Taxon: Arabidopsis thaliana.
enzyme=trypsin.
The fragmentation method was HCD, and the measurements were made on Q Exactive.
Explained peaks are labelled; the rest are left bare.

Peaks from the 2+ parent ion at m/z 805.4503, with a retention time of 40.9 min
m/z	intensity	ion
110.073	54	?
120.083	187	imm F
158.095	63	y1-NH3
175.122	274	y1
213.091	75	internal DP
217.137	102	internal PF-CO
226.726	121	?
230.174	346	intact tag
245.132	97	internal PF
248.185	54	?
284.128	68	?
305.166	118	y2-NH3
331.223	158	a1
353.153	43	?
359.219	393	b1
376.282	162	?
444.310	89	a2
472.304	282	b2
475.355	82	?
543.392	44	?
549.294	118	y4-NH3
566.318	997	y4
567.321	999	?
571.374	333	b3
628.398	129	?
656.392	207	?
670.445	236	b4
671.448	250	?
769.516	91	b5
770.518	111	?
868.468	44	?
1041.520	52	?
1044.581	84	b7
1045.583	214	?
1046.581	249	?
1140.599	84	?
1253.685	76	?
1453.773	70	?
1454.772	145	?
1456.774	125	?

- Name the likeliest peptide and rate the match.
  [TMT6plex]-EIVVVC[Carbamidomethyl]DPFFR
Assignment confidence: confident